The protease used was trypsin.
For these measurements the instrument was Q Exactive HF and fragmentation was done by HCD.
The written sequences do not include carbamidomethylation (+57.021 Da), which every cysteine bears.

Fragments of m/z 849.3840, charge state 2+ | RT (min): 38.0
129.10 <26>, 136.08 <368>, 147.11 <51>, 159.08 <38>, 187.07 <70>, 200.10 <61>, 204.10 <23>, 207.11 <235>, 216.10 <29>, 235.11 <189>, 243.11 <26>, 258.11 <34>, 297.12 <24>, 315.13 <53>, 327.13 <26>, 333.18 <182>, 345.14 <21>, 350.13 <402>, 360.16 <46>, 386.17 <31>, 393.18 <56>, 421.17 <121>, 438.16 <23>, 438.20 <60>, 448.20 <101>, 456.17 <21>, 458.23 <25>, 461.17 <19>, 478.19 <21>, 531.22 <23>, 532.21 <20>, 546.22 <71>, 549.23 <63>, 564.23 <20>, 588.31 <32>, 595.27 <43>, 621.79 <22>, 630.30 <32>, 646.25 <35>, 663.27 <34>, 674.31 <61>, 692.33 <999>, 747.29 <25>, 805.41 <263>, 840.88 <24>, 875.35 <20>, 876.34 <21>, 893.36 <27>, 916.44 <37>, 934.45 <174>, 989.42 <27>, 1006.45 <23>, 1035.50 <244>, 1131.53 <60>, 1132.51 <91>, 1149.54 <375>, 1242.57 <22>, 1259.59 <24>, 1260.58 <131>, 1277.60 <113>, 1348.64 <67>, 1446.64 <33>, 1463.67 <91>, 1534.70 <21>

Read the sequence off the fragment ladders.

From precursor m/z 849.3840 and charge 2+, the neutral mass comes to 1696.753 Da.

y ladder, starting at 19.018 for water plus a proton, read from the C-terminus:
y1 147.11: +128.09 = K
y? 333.18: +186.07 = maybe W, or A + D, or E + G; order not shown
y? 448.20: +115.02 = D
y? 595.27: +147.07 = F
y? 692.33: +97.06 = P
y? 805.41: +113.08 = L/I
y? 934.45: +129.04 = E
y? 1035.50: +101.05 = T
y? 1149.54: +114.04 = N
y? 1277.60: +128.06 = Q
y? 1348.64: +71.04 = A
y? 1463.67: +115.03 = D
y? 1534.70: +71.03 = A
From the final y ion to the whole peptide (MH+): 163.06 = Y

The b-ion series, read from the N-terminus, with a start of 1.007 (one proton):
b2 235.11: +234.10 = maybe A + Y, or F + S, or H + P; order not shown
b3 350.13: +115.02 = D
b4 421.17: +71.04 = A
b5 549.23: +128.06 = Q
b6 663.27: +114.04 = N
b8 893.36: +230.09 = maybe E + T, or M + V; order not shown
b9 1006.45: +113.09 = L/I

Result: YADAQNTELPFD[186.07]K, incomplete where a mass is shown. L stands for leucine or isoleucine, which have the same mass.

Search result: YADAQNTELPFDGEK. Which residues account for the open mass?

186.07: GE, 186.064 by calculation
The whole peptide comes to 1696.758 Da, against 1696.753 measured.

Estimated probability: 99%
Assignments:
* 692.33 = y6
* 350.13 = b3
* 1149.54 = y10
* 136.08 = Imm-Y
* 805.41 = y7
* 1035.50 = y9
* 207.11 = a2
* 235.11 = b2
* 333.18 = y3
* 934.45 = y8
* 1260.58 = y11-NH3
* 421.17 = b4
* 1277.60 = y11
* 448.20 = y4
* 1132.51 = y10-NH3
* 1463.67 = y13
* 546.22 = internal-PFDGE
* 187.07 = internal-AD
* 1348.64 = y12
* 549.23 = b5
* 200.10 = internal-AQ
* 674.31 = y6-H2O
* 1131.53 = y10-H2O
* 393.18 = a4
* 315.13 = internal-DAQ
* 147.11 = y1
* 360.16 = internal-PFD
* 595.27 = y5
* 159.08 = internal-AD-CO
* 916.44 = y8-H2O
* 646.25 = b6-NH3
* 258.11 = internal-ADA
* 663.27 = b6
* 1446.64 = y13-NH3
* 630.30 = y11-H2O 2+
* 386.17 = internal-ADAQ
* 216.10 = internal-NT
* 893.36 = b8
* 989.42 = b9-NH3
* 243.11 = internal-QN
* 129.10 = y1-H2O
* 327.13 = internal-NTE-H2O
* 747.29 = b7-NH3
* 458.23 = internal-NTEL
* 1259.59 = y11-H2O
* 1006.45 = b9
* 531.22 = b5-H2O
* 345.14 = internal-NTE
* 1534.70 = y14
* 876.34 = b8-NH3
* 532.21 = b5-NH3
* 875.35 = b8-H2O